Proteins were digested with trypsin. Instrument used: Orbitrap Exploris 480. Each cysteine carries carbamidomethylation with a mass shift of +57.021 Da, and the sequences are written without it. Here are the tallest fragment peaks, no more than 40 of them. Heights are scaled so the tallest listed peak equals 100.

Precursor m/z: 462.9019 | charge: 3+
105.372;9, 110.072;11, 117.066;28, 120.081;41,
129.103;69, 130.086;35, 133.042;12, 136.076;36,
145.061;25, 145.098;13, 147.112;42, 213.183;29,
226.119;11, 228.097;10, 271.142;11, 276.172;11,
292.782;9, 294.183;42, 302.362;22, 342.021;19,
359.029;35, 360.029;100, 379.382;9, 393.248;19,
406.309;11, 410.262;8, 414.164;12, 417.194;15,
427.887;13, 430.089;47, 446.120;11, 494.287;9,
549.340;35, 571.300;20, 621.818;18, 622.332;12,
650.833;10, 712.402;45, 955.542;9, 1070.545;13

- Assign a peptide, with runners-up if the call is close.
  SGTADDKYGVVFK (prob. 99%)

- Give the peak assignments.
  {"y1-H2O+": 129.103, "y6+": 712.402, "y1+": 147.112, "y2+": 294.183, "Imm-F": 120.081, "Imm-Y": 136.076, "y5+": 549.340, "y1-NH3+": 130.086, "a2+": 117.066, "b2+": 145.061, "y10++": 571.300, "y3+": 393.248, "y11++": 621.818, "y9+": 1070.545, "b5-H2O+": 414.164, "y2-H2O+": 276.172, "b3-H2O+": 228.097, "y8+": 955.542}

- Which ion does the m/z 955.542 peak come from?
  The signal at m/z 955.542 corresponds to y8+, namely the last 8 residues (DKYGVVFK), charge 1+.

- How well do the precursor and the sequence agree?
  Taking 462.9015 as the calculated m/z, the error equals +0.8 ppm.

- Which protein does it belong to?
  Uncharacterized protein YKL187C (YKL187C, P34231), residues 608 to 620.

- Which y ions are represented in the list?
  y1, y2, y3, y5, y6, y8, y9, y10 and y11.